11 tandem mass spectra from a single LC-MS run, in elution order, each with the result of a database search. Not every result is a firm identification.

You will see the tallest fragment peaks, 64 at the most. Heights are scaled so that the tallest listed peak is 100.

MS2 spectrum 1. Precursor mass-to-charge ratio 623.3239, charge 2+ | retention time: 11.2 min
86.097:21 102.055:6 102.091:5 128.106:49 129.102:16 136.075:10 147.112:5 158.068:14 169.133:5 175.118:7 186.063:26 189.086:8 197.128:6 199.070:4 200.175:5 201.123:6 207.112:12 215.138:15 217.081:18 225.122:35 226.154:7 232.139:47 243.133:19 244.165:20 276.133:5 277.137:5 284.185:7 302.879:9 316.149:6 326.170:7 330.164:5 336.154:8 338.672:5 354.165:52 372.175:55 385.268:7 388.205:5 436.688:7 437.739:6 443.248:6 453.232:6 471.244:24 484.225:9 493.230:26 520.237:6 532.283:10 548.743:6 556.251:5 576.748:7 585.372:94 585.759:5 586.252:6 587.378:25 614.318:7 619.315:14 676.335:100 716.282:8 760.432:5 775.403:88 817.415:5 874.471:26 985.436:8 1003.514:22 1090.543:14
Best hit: (ac)-LSEVVGSGKDGR
Confidence: 0.85
Chemical formula: C51H88N16O20
Cleavages seen: 9 of 11
Measured neutral mass: 1244.633 Da
Fragment matches: y1 175.118 | y2 232.139 | y5 532.283 | y6 619.315 | y7 676.335 | y7^2+ 338.672 | y8 775.403 | y8^2+ 388.205 | y9 874.471 | y9^2+ 437.739 | y10 1003.514 | y11 1090.543 | b2 243.133 | b3 372.175 | b4 471.244 | b2-18 225.122 | b3-18 354.165 | b4-18 453.232 | a1 128.106 | a2 215.138 | a4 443.248 | precursor-18^2+ 614.318 | SE-28 internal 189.086 | SE-18 internal 199.070 | SE internal 217.081 | SEV internal 316.149 | Imm-L/I 86.097 | Imm-E 102.055

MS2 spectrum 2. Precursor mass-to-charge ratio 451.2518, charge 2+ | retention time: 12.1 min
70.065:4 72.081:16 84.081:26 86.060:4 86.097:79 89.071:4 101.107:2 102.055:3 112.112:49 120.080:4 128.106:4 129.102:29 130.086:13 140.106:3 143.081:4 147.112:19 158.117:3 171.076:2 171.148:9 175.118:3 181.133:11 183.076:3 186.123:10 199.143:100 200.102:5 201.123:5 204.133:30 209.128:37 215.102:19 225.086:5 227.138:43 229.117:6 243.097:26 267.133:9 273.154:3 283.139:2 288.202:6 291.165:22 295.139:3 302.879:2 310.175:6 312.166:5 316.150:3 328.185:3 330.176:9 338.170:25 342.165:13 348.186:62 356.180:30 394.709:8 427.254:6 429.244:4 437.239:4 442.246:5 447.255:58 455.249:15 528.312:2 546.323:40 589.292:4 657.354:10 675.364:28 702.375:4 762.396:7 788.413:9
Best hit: (+26)-LSEVVGSGK
Confidence: 0.85
Cleavages seen: 8 of 8
Measured neutral mass: 900.489 Da
Fragment matches: y1 147.112 | y2 204.133 | y3 291.165 | y4 348.186 | y5 447.255 | y6 546.323 | y7 675.364 | y8 762.396 | b1 140.106 | b2 227.138 | b3 356.180 | b4 455.249 | y1-18 129.102 | y1-17 130.086 | y2-18 186.123 | y3-18 273.154 | y4-18 330.176 | y5-18 429.244 | y6-18 528.312 | y7-18 657.354 | b2-18 209.128 | b3-18 338.170 | b4-18 437.239 | a1 112.112 | a2 199.143 | a3 328.185 | a4 427.254 | precursor-18^2+ 442.246 | EV-28 internal 201.123 | EV internal 229.117 | SEV internal 316.150 | Imm-V 72.081 | Imm-K-17 84.081 | Imm-L/I 86.097 | Imm-K 101.107 | Imm-E 102.055

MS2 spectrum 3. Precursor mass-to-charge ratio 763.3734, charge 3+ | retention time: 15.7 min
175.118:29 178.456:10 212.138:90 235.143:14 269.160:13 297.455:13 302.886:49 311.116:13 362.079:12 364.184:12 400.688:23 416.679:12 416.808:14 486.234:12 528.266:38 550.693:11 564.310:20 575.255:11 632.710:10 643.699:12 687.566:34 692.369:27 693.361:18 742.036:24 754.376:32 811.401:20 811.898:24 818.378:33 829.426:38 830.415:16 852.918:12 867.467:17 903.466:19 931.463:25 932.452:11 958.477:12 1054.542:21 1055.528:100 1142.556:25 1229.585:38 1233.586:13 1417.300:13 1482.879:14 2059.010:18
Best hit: IRENM(ox)ASLQSSPQ(deam)HQELFR
Confidence: 0.70
Other contenders: IRENM(ox)ASLQSSPQHQ(deam)ELFR, probability 0.25
Measured neutral mass: 2287.098 Da
Fragment matches (first sequence): y1 175.118 | y4 564.310 | y5 692.369 | y6 829.426 | y7 958.477 | y8 1055.528 | y8^2+ 528.266 | y9 1142.556 | y10 1229.585 | b7 818.378 | b8 931.463 | b11 1233.586 | b7-64 754.376 | b7-18^2+ 400.688 | b8-64 867.467 | a8 903.466 | precursor-64^3+ 742.036

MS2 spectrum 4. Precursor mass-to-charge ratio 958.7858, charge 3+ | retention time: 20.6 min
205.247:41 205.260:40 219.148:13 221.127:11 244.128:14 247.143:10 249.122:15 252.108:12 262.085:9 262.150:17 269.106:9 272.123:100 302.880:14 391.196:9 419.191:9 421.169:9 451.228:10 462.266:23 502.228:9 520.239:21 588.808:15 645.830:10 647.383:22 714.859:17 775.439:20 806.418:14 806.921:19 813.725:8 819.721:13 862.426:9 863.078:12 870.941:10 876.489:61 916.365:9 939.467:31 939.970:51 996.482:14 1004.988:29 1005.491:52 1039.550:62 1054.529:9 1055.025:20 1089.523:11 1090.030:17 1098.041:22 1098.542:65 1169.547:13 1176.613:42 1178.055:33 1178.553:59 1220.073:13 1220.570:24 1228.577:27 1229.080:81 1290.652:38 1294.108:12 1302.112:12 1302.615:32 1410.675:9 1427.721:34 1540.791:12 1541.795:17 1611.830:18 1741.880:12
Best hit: GDVFTC(cam)SVMHEALHNHYTQK(cam)SISR
Confidence: 0.75
Measured neutral mass: 2873.336 Da
Fragment matches: y2 262.150 | y4 462.266 | y5 647.383 | y6 775.439 | y7 876.489 | y8 1039.550 | y9 1176.613 | y9^2+ 588.808 | y10 1290.652 | y10^2+ 645.830 | y11 1427.721 | y12 1540.791 | y13 1611.830 | y13^2+ 806.418 | y14^2+ 870.941 | y15^2+ 939.467 | y16^2+ 1004.988 | y17^2+ 1054.529 | y18^2+ 1098.041 | y19^2+ 1178.055 | y20^2+ 1228.577 | y21^2+ 1302.112 | b3 272.123 | b4 419.191 | b5 520.239 | y11-17 1410.675 | y14-17^2+ 862.426 | y16-17^2+ 996.482 | y18-17^2+ 1089.523 | y19-17^2+ 1169.547 | y20-17^2+ 1220.073 | b5-18 502.228 | a3 244.128 | a4 391.196 | VF-28 internal 219.148 | FT-28 internal 221.127 | VF internal 247.143 | FT internal 249.122 | HN internal 252.108 | TC(cam) internal 262.085 | MH internal 269.106 | HEAL internal 451.228 | y13^2+ isotope 806.921 | y15^2+ isotope 939.970 | y16^2+ isotope 1005.491 | y17^2+ isotope 1055.025 | y18-17^2+ isotope 1090.030 | y19^2+ isotope 1178.553 | y20-17^2+ isotope 1220.570 | y21^2+ isotope 1302.615 | y12 isotope 1541.795

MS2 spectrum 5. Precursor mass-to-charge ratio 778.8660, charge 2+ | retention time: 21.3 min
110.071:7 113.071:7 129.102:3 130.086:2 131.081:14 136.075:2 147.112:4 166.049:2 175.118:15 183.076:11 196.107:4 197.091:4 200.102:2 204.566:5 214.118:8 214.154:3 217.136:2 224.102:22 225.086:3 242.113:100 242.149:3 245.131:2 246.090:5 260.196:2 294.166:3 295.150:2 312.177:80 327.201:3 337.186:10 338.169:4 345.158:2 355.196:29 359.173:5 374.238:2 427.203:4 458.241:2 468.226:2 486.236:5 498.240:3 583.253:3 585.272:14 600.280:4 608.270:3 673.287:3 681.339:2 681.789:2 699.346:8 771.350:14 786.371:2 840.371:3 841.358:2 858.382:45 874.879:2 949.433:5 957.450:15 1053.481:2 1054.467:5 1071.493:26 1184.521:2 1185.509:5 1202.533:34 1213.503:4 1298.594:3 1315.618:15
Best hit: (ac)-AQIMNVSWSADHR
Confidence: 0.65
Measured neutral mass: 1555.717 Da
Fragment matches: y1 175.118 | y2 312.177 | y3 427.203 | y4 498.240 | y5 585.272 | y6 771.350 | y7 858.382 | y8 957.450 | y9 1071.493 | y10 1202.533 | y11 1315.618 | b2 242.113 | b3 355.196 | b4 486.236 | b5 600.280 | b6 699.346 | b7 786.371 | y2-18 294.166 | y2-17 295.150 | y7-18 840.371 | y7-17 841.358 | y9-18 1053.481 | y9-17 1054.467 | y10-18 1184.521 | y10-17 1185.509 | y11-17 1298.594 | b2-18 224.102 | b2-17 225.086 | b3-18 337.186 | b3-17 338.169 | b4-18 468.226 | b5-17 583.253 | b6-18 681.339 | a2 214.118 | a3 327.201 | a4 458.241 | QI-28 internal 214.154 | IM-28 internal 217.136 | QI internal 242.149 | IM internal 245.131 | MN internal 246.090 | MNV internal 345.158 | IMN internal 359.173 | Imm-H 110.071

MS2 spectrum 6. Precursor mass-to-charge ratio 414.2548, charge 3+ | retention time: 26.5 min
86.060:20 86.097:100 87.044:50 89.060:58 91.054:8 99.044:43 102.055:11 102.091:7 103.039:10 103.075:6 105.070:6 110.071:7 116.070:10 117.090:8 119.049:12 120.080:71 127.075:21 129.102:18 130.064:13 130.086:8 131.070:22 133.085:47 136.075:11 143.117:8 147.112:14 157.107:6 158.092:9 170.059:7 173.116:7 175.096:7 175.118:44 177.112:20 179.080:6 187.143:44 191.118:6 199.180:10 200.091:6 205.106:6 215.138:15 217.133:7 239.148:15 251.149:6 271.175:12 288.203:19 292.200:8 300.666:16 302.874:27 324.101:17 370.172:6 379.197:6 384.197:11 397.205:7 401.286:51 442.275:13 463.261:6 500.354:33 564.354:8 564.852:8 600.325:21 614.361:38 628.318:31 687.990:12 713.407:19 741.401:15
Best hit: (ac)-ANRPFLVLIR
Confidence: 0.75
Measured neutral mass: 1239.743 Da
Fragment matches: y1 175.118 | y2 288.203 | y3 401.286 | y4 500.354 | y9^2+ 564.354 | b3 384.197 | b5 628.318 | b6 741.401 | y1-18 157.107 | y1-17 158.092 | y2-17 271.175 | a1 86.060 | a5 600.325 | a6 713.407 | Imm-L/I 86.097 | Imm-F 120.080 | y9^2+ isotope 564.852

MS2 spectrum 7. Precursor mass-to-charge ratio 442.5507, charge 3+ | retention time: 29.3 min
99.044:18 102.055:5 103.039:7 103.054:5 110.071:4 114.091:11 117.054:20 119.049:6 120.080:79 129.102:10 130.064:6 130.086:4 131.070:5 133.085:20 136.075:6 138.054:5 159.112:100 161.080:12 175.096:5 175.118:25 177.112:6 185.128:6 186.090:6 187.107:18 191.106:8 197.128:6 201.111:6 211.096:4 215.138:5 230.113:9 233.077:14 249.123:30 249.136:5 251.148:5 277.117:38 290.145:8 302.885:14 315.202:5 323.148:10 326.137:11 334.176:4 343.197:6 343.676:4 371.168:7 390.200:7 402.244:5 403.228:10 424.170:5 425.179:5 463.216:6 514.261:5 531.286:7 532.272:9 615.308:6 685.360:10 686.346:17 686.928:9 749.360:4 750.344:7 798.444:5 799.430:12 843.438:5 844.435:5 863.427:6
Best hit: SVFEIAM(ox)ELN(deam)R
Confidence: 0.99
Chemical formula: C57H92N14O20S
Cleavages seen: 8 of 10
Measured neutral mass: 1324.630 Da
Fragment matches: y1 175.118 | y2 290.145 | y3 403.228 | y4 532.272 | y6 750.344 | y7 863.427 | b2 187.107 | b3 334.176 | b4 463.216 | y4-18 514.261 | y5-64 615.308 | y6-64 686.346 | y7-64 799.430 | a2 159.112 | FEI internal 390.200 | Imm-E 102.055 | Imm-F 120.080

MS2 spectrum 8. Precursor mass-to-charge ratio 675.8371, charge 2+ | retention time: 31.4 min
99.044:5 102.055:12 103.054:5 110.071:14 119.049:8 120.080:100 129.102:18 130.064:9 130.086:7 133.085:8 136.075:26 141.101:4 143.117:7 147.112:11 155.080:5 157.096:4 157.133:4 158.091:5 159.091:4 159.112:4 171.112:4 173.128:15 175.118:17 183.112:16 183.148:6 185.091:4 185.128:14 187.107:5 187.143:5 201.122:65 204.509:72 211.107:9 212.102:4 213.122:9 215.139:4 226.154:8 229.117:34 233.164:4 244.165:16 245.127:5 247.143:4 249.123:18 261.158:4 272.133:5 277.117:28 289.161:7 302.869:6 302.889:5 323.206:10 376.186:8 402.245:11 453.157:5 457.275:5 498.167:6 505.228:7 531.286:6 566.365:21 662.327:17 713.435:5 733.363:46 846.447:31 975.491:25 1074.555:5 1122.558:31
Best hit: (ac)-SVFEIAMELNR
Confidence: 0.85
Chemical formula: C59H95N15O19S
Cleavages seen: 9 of 10
Measured neutral mass: 1349.660 Da
Fragment matches: y1 175.118 | y2 289.161 | y3 402.245 | y4 531.286 | y5 662.327 | y6 733.363 | y7 846.447 | y8 975.491 | y9 1122.558 | b2 229.117 | b3 376.186 | b4 505.228 | y1-17 158.091 | y2-17 272.133 | b2-18 211.107 | a1 102.055 | a2 201.122 | IA-28 internal 157.133 | IA internal 185.128 | VF internal 247.143 | FE-28 internal 249.123 | FE internal 277.117 | Imm-F 120.080

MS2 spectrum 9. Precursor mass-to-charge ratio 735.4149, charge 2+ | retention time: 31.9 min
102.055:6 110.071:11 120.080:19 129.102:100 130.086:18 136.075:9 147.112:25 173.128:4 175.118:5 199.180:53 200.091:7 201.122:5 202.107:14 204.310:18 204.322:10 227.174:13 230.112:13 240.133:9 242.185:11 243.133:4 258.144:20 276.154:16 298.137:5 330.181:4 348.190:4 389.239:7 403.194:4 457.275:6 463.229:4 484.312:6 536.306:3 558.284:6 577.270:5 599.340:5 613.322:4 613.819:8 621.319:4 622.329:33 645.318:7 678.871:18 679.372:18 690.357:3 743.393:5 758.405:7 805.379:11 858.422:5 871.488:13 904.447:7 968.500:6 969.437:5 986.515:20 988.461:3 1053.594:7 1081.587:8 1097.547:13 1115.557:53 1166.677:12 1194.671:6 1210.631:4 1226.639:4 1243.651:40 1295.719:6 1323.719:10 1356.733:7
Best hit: unidentified
Measured neutral mass: 1468.815 Da

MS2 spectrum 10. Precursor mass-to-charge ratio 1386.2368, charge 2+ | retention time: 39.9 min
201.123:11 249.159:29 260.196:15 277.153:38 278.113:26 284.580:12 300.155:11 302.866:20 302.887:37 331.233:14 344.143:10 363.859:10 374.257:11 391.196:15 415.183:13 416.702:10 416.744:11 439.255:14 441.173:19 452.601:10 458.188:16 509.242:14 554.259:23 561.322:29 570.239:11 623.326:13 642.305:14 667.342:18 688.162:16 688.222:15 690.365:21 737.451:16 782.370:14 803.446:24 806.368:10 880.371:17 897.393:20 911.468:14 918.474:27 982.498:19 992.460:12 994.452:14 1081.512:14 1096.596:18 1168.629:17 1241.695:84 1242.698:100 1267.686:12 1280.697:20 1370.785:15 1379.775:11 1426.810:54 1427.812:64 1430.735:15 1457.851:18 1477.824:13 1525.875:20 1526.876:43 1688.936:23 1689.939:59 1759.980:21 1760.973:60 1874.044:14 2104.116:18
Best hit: LYYNLDDIAYVGKPLIDIETEALK with an M+2 precursor
Confidence: 0.99
Chemical formula: C129H201N27O40
Cleavages seen: 16 of 23
Measured neutral mass: 2770.459 Da (M+2 peak)
Fragment matches: y2 260.196 | y3 331.233 | y5 561.322 | y6 690.365 | y7 803.446 | y8 918.474 | y11 1241.695 | y13 1426.810 | y14 1525.875 | y15 1688.936 | y16 1759.980 | b2 277.153 | b4 554.259 | b5 667.342 | b6 782.370 | b7 897.393 | b9 1081.512 | b7-17 880.371 | b8-18 992.460 | a2 249.159 | DIA internal 300.155 | LDD internal 344.143 | YNL internal 391.196 | DDIA internal 415.183 | PLID internal 439.255 | YYN internal 441.173 | NLDD internal 458.188 | y11 isotope 1242.698 | y13 isotope 1427.812 | y14 isotope 1526.876 | y15 isotope 1689.939 | y16 isotope 1760.973

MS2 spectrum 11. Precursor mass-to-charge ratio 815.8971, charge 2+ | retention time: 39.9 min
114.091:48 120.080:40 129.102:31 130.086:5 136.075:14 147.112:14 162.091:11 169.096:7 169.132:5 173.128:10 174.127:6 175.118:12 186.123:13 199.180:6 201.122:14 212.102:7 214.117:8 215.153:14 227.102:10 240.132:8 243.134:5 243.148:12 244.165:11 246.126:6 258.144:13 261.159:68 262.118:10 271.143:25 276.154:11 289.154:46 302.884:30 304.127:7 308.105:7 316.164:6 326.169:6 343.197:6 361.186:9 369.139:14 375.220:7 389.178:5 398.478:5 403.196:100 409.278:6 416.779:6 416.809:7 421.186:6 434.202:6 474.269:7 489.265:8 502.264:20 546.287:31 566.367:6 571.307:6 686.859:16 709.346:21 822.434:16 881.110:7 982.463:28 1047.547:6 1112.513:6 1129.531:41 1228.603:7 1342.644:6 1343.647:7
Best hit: (ac)-VFNVFC(cam)LYGNVEK
Confidence: 0.85
Chemical formula: C76H111N17O21S
Cleavages seen: 11 of 12
Measured neutral mass: 1629.780 Da
Fragment matches: y1 147.112 | y2 276.154 | y3 375.220 | y4 489.265 | y5 546.287 | y6 709.346 | y7 822.434 | y8 982.463 | y9 1129.531 | y10 1228.603 | y11 1342.644 | b2 289.154 | b3 403.196 | b4 502.264 | y1-18 129.102 | y1-17 130.086 | y2-18 258.144 | y9-17 1112.513 | b2-18 271.143 | a1 114.091 | a2 261.159 | a4 474.269 | NV-28 internal 186.123 | NV internal 214.117 | FN internal 262.118 | FC(cam) internal 308.105 | FNV internal 361.186 | FC(cam)L internal 421.186 | YGNV internal 434.202 | Imm-F 120.080 | Imm-Y 136.075 | y11 isotope 1343.647

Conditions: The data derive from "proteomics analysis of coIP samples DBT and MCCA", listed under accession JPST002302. Derived from Mus musculus. Heart lysates in RIPA buffer immunoprecipitated with anti-DBT, anti-MCCA or IgG on protein G beads; tryptic peptides analysed label-free by nanoLC C18 on Q Exactive HF, positive ESI, data-dependent acquisition. Recorded for this sample: treatment: anti-DBT antibody pull-down. Cleavage enzyme: trypsin. Peptides were fragmented with HCD.